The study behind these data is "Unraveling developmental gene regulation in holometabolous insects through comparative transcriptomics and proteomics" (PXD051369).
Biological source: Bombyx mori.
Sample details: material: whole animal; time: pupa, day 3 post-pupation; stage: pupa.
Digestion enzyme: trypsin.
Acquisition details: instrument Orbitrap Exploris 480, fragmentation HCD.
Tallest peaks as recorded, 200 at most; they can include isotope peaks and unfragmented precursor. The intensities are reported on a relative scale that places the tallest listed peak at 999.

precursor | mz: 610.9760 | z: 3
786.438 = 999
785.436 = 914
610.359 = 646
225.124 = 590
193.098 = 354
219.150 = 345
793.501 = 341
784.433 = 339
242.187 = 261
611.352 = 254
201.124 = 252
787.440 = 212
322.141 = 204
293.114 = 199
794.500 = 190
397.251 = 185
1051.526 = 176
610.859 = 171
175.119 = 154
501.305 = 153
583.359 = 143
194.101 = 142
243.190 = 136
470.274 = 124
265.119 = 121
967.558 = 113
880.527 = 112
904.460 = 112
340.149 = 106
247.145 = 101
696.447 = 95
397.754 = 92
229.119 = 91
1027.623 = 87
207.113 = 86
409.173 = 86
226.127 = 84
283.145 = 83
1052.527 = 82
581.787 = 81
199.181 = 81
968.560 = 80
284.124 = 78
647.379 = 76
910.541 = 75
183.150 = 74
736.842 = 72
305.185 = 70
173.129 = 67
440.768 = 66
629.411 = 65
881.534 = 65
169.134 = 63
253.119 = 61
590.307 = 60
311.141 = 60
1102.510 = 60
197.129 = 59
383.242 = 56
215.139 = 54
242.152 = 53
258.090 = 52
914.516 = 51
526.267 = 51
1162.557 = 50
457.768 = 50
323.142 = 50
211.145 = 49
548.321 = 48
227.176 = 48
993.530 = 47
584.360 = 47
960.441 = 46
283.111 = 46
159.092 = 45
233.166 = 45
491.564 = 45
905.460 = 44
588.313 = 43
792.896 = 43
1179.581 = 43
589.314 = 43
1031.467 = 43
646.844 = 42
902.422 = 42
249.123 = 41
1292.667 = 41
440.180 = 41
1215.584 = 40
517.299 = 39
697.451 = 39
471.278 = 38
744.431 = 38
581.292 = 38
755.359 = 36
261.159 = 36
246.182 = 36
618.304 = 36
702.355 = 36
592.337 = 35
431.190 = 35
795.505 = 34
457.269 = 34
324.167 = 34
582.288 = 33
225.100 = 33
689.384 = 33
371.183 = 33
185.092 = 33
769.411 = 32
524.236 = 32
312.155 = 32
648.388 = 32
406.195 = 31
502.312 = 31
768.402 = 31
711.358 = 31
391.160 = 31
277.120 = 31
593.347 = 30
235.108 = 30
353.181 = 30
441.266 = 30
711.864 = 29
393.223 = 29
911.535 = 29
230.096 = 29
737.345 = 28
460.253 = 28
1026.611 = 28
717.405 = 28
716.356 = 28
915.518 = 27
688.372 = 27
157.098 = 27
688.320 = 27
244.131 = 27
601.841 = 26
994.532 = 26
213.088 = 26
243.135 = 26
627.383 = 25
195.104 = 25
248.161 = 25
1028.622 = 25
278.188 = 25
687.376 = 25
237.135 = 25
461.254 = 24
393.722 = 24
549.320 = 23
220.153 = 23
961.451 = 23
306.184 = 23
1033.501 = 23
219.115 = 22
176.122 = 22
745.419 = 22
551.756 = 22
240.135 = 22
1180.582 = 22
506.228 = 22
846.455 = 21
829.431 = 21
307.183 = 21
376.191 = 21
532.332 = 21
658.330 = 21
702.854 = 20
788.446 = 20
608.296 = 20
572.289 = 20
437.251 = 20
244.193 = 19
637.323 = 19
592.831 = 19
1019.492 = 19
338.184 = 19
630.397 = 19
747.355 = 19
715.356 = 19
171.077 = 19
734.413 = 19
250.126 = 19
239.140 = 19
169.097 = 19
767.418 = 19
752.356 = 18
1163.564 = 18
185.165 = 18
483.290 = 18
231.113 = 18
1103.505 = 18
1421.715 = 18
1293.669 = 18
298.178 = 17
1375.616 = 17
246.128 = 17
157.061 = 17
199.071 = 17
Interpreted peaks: y2+ +TK = 248.161; y3+ +G = 305.185; y5+ +PV = 501.305; y6+ +K = 629.411; y7+ +D = 744.431; y8+ +C(cam) = 904.460; y9+ +F = 1051.526; y9++ = 526.267; y10+ +Q = 1179.581; y10++ = 590.307; y11+ +L = 1292.667; y11++ = 646.844; y12+ +E = 1421.715; y12++ = 711.358; y13++ +Y = 792.896; b2+ +VF = 247.145; y5-H2O+ = 483.290; y5-H2O++ = 242.152; y9-H2O+ = 1033.501; y10-NH3+ = 1162.557; y10-H2O++ = 581.292; y10-NH3++ = 581.787; y12-H2O++ = 702.355; b12-NH3++ = 755.359; a2+ = 219.150; a2+ 13C = 220.153; y5+ 13C = 502.312; y10-NH3++ 13C = 582.288; y12-H2O++ 13C = 702.854; y12++ 13C = 711.864; y8+ 13C = 905.460; y9+ 13C = 1052.527; y10-NH3+ 13C = 1163.564; y10+ 13C = 1180.582; y11+ 13C = 1293.669
Rank 1: VFYELQFC(cam)DKPVGTK (0.99)
Chemical formula: C85H127N19O24S
Bond coverage: 11 of 14
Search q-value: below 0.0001
Observed mass: 1829.906 Da
Likely co-fragmented peptide: DIMPC(cam)LAEFHNQGGSR [z=3] - y1+ = 175.119; b2+ = 229.119; y8+ = 902.422; y9+ = 1031.467; y10+ = 1102.510; y11+ = 1215.584; y12+ = 1375.616